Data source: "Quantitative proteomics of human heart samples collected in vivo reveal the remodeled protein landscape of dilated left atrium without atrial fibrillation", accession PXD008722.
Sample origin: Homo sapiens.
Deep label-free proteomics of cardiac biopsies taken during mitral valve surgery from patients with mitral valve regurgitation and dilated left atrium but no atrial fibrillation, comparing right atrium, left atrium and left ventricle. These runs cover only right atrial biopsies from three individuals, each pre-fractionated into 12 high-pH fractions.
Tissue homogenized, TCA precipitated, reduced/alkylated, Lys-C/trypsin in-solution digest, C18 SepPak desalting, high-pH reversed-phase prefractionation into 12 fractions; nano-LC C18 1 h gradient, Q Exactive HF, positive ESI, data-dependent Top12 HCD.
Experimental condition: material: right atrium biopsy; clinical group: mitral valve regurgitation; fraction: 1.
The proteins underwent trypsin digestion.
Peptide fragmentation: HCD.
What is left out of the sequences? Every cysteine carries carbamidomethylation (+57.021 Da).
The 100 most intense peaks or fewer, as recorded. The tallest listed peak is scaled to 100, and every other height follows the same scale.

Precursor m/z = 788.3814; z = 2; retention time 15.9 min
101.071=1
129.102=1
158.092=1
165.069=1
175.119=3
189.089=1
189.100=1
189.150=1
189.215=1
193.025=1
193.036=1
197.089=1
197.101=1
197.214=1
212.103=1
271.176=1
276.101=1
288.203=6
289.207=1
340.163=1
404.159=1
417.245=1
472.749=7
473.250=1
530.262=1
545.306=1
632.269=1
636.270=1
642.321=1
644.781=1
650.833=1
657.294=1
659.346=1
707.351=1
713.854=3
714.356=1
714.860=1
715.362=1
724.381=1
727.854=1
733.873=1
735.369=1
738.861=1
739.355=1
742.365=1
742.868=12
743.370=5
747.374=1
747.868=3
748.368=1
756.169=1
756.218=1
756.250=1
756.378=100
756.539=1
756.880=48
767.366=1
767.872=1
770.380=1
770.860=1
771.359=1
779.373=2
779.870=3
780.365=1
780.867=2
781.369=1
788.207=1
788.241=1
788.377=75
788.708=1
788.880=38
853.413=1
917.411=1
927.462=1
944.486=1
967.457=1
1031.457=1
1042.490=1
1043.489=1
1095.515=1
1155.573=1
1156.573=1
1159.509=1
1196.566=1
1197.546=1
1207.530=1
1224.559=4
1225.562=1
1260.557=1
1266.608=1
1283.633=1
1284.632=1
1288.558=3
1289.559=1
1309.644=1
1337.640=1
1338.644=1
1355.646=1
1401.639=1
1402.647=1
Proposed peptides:
1) M[Oxidation]QQLDRENQELR: strong
PTMs: oxidation on M1
Precursor error: +0.7 ppm
Matched intensity: 87%
Bond coverage: 9 of 11
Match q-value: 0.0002
Stretches of unproven order: M1-Q2, R6-E7
Annotation: 175.119 y1 | 288.203 y2 | 417.245 y3 | 545.306 y4 | 659.346 y5 | 944.486 y7 | 472.749 y7(2+) | 530.262 y8(2+) | 650.833 y10(2+) | 276.101 b2 | 404.159 b3 | 632.269 b5 | 917.411 b7 | 1031.457 b8 | 1159.509 b9 | 1288.558 b10 | 644.781 b10(2+) | 1401.639 b11 | 158.092 y1-NH3 | 271.176 y2-NH3 | 642.321 y5-NH3 | 770.380 y6-H2O | 927.462 y7-NH3 | 1042.490 y8-NH3 | 1155.573 y9-NH3 | 1283.633 y10-NH3 | 212.103 b2-CH4SO | 340.163 b3-CH4SO | 853.413 b7-CH4SO | 967.457 b8-CH4SO | 1095.515 b9-CH4SO | 1224.559 b10-CH4SO | 636.270 b10-NH3(2+) | 1337.640 b11-CH4SO | 1260.557 a10 | 756.378 parent-CH4SO(2+) | 779.373 parent-H2O(2+) | 779.870 parent-NH3(2+) | 788.377 parent(2+) | 101.071 immonium Q | 289.207 y2 13C | 473.250 y7(2+) 13C | 756.880 parent-CH4SO(2+) 13C | 780.365 parent-NH3(2+) 13C | 788.880 parent(2+) 13C | 1043.489 y8-NH3 13C | 1156.573 y9-NH3 13C | 1225.562 b10-CH4SO 13C | 1284.632 y10-NH3 13C | 1289.559 b10 13C | 1338.644 b11-CH4SO 13C | 1402.647 b11 13C